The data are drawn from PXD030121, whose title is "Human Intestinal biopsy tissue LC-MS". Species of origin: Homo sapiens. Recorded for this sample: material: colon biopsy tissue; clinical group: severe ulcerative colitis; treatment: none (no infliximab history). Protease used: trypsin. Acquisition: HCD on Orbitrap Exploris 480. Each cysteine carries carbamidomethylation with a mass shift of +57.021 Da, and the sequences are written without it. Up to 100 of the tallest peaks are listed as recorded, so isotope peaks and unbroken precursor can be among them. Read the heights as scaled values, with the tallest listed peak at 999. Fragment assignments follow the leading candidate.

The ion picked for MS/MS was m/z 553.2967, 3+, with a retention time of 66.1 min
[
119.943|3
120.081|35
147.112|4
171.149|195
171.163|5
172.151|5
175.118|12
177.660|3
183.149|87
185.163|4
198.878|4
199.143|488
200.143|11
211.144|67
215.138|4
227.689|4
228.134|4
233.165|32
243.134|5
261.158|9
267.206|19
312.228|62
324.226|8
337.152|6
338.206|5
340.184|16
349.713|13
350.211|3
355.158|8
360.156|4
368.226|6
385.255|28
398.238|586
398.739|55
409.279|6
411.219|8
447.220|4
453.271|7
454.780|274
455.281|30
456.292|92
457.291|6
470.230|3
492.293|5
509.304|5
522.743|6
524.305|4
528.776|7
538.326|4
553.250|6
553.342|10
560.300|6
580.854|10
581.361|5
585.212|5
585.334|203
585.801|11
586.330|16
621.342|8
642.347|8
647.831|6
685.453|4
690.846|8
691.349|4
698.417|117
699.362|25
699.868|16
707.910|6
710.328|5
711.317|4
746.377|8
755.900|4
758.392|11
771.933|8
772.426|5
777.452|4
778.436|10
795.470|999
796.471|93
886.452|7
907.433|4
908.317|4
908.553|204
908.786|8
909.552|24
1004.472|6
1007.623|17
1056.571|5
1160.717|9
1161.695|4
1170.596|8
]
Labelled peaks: 120.081 is immonium F; 175.118 is y(1); 233.165 is a(2); 261.158 is b(2); 492.293 is y(4); 528.776 is y(9)²⁺; 585.801 is y(10)²⁺; 621.342 is y(5); 642.347 is y(11)²⁺; 690.846 is y(12)-NH3²⁺; 691.349 is y(12)-NH3²⁺ 13C; 699.362 is y(12)²⁺; 699.868 is y(12)²⁺ 13C; 755.900 is y(13)²⁺; 758.392 is y(6); 886.452 is y(7); 1056.571 is y(9); 1170.596 is y(10)
Assignment: FINLNGLQHEGIFR
Chance of being right: 90%
Chemical formula: C76H116N22O20
Mass error: -3.2 ppm
Explained intensity: 5%
Source protein: Rho GTPase-activating protein 4 (ARHGAP4, P98171)
Protein's organism: Homo sapiens
Residues whose order the peaks leave open: G6-L7, G11-F13
Likely also present: VVLPIEAPIR (2+), giving 199.143 is b(2); 312.228 is b(3); 385.255 is y(3); 409.279 is b(4); 456.292 is y(4); 585.334 is y(5); 698.417 is y(6); 795.470 is y(7); 908.553 is y(8); 1007.623 is y(9)